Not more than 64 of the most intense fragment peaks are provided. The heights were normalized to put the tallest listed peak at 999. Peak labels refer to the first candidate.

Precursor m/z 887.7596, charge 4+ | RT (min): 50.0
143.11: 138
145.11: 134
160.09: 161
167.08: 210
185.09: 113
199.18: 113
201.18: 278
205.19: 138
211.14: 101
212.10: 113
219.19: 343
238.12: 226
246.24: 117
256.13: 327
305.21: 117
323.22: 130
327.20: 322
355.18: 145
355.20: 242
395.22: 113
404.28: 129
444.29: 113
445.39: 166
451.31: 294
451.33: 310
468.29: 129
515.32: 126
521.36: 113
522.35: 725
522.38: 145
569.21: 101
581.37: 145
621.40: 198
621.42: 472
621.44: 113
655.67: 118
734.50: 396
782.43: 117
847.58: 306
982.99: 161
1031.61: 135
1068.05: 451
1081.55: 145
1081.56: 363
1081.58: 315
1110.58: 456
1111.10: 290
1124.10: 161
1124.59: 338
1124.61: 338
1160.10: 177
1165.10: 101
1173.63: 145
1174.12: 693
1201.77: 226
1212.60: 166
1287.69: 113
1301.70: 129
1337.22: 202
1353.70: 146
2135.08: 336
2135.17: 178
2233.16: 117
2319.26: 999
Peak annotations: 256.13 (internal-PSA), 451.31 (y1), 515.32 (b2-NH3), 522.35 (y2), 581.37 (internal-PSAVLI), 621.42 (y3), 655.67 (b14+++), 734.50 (y4), 847.58 (y5), 982.99 (b14++), 1068.05 (b16++), 1081.56 (b7), 1124.59 (b17++), 1165.10 (b18-H2O++), 1174.12 (b18++), 1201.77 (y9), 1212.60 (b8), 1301.70 (b21++), 2135.08 (b16)
Proposed sequence: (+304.21)-RAFSEADMERPLQELGLVPSAVLIVAK(+304.21)
Certainty: 90%
Chemical formula: C145[13C]14H267N41[15N]2O45S; Protein match: UBX domain-containing protein 1 (Ubxn1, Q922Y1); Neutral mass: 3547.009 Da

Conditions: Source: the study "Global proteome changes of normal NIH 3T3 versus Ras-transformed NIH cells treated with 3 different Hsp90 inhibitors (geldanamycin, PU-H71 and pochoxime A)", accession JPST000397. Taxon: Mus musculus. Sample details: material: cultured fibroblast cells; time: 24 h treatment; medium: DMEM with 10% fetal bovine serum; mixed in run: normal NIH-3T3 and Ras-transformed NIH-3T3 cells treated with vehicle (DMSO), geldanamycin, PU-H71 or pochoxime A. The protease used was trypsin. The instrument in this experiment was TripleTOF 5600.